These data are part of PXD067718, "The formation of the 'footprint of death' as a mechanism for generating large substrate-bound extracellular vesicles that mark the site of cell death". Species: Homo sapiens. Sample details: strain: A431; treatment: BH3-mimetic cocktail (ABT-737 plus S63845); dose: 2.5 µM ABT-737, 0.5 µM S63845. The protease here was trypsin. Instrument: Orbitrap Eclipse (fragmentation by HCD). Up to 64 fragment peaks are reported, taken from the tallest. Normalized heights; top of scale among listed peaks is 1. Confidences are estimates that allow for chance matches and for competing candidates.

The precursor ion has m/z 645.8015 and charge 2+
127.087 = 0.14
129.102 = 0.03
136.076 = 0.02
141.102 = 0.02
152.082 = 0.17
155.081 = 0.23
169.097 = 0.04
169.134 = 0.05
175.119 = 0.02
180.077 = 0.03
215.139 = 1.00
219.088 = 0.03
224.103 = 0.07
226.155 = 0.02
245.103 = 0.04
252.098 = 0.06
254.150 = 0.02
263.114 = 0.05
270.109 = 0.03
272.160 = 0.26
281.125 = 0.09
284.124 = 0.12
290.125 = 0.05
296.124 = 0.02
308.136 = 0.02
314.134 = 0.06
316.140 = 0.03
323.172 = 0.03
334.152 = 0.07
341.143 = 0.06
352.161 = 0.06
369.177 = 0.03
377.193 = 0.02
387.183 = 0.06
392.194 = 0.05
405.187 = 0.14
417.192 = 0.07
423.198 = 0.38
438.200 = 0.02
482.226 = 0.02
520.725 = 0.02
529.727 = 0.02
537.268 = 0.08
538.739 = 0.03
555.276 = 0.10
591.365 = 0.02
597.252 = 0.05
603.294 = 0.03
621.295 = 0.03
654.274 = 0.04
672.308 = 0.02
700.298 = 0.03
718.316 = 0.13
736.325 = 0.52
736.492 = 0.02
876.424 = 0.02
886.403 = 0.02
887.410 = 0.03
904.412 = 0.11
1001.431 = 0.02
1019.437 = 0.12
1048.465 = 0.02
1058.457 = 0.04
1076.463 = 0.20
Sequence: (ac)-HTAAPTDPADGPV - 0.80
Measured neutral mass: 1289.588 Da
Explained peaks: 127.087 is int. GP-CO; 141.102 is int. AP-CO; 152.082 is a1; 155.081 is int. GP; 169.097 is int. AP; 180.077 is b1; 215.139 is y2; 254.150 is y3-H2O; 263.114 is b2-H2O; 270.109 is int. DGP; 272.160 is y3; 281.125 is b2; 284.124 is int. DPA; 296.124 is int. PTD-H2O; 314.134 is int. PTD; 334.152 is b3-H2O; 341.143 is int. PADG; 352.161 is b3; 369.177 is y4-H2O; 387.183 is y4; 405.187 is b4-H2O; 417.192 is b8++; 423.198 is b4; 438.200 is int. PADGP; 482.226 is int. PTDPA; 529.727 is b11-H2O++; 537.268 is y6-H2O; 538.739 is b11++; 555.276 is y6; 597.252 is int. PTDPAD; 603.294 is b6-H2O; 621.295 is b6; 718.316 is b7-H2O; 736.325 is b7; 876.424 is a9; 886.403 is b9-H2O; 904.412 is b9; 1001.431 is b10-H2O; 1019.437 is b10; 1048.465 is a11; 1058.457 is b11-H2O; 1076.463 is b11